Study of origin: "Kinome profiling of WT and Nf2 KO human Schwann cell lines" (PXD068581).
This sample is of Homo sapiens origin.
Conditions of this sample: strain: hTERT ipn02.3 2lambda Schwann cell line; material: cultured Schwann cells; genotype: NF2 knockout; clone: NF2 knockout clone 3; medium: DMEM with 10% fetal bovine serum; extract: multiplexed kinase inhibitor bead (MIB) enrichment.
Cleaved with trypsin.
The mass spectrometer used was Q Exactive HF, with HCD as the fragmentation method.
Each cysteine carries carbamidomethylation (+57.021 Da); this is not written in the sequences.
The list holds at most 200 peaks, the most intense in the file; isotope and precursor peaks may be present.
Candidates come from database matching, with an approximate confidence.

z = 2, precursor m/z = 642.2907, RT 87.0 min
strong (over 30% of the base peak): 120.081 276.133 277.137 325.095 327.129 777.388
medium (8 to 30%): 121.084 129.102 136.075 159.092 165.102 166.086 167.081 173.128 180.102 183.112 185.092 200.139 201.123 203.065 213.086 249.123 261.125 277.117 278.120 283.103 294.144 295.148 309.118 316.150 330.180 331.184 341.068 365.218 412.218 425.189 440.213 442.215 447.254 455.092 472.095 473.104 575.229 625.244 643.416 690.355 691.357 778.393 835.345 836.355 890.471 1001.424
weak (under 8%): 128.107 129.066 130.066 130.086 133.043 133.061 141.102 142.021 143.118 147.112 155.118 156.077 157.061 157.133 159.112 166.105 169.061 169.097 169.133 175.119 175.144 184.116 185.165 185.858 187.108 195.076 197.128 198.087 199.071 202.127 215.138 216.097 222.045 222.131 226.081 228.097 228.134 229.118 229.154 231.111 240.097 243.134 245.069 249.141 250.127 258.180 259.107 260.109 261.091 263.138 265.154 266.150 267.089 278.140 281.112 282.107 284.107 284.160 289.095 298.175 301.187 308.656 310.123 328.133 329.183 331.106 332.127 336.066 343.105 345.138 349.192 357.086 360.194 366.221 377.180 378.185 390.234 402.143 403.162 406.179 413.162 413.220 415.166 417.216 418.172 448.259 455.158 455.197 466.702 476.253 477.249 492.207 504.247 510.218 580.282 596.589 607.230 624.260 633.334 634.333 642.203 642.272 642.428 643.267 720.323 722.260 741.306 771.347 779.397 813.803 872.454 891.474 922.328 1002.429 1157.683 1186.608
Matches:
  IM[Oxidation]VGSTDDPSVF (prob. 0.90)
Modified residues: oxidation on M2; Molecular formula: C55H86N12O21S; Intensity explained: 16%; Backbone bonds with an ion: 8 of 11; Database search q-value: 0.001; Protein match: 5'-AMP-activated protein kinase subunit beta-2 (PRKAB2, O43741); Protein positions: 35-46; Termini: one end was not made by the enzyme; Order not fixed by the main ion series: I1-M2, T6-D7, P9-S10
Identified fragments:
120.081 → immonium F
166.086 → y1
121.084 → immonium F 13C
835.345 → b8
261.125 → b2
836.355 → b8 13C
1001.424 → b10-H2O
360.194 → b3
720.323 → b7
197.128 → b2-CH4SO
265.154 → y2
504.247 → b5
417.216 → b4
1002.429 → b10-H2O 13C
771.347 → b8-CH4SO
476.253 → a5